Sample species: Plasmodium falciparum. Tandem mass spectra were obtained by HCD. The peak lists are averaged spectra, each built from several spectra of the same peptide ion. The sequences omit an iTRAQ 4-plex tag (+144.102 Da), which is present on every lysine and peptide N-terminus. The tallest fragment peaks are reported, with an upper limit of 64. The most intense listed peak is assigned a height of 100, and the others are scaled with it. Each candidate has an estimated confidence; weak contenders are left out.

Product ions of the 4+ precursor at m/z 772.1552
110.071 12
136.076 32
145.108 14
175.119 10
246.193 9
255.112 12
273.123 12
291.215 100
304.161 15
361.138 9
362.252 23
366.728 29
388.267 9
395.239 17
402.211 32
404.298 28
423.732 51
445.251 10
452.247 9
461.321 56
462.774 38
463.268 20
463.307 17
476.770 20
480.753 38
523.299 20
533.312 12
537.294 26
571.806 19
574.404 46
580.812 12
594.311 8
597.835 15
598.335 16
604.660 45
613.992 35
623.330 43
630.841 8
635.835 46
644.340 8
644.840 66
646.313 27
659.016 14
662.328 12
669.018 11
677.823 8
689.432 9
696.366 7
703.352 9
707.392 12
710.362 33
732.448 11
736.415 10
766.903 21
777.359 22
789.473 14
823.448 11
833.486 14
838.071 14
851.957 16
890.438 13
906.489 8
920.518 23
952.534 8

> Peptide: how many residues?
Its length is 25 residues.

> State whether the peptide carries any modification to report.
No, none to report.

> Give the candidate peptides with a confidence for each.
AADKGDNISQMLLGHYYSGSDIGIK
Match probability: 0.99

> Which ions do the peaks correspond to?
y1 at 291.215 | y2 at 404.298 | y3 at 461.321 | y4 at 574.404 | y5 at 689.432 | y7 at 833.486 | y8 at 920.518 | b3 at 402.211 | b6++ at 423.732 | b7++ at 480.753 | b8++ at 537.294 | b9++ at 580.812 | b10++ at 644.840 | b11++ at 710.362 | b12++ at 766.903 | b13++ at 823.448 | b14++ at 851.957 | b15+++ at 613.992 | b21+++ at 838.071 | y8-NH3++ at 452.247 | b9-H2O++ at 571.806 | b10-H2O++ at 635.835 | internal-DKG at 445.251 | immonium H at 110.071 | immonium Y at 136.076 | whole tag at 145.108

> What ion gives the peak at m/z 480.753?
The annotation at m/z 480.753 is b7++, which stands for the first 7 residues (AADKGDN), charge 2+.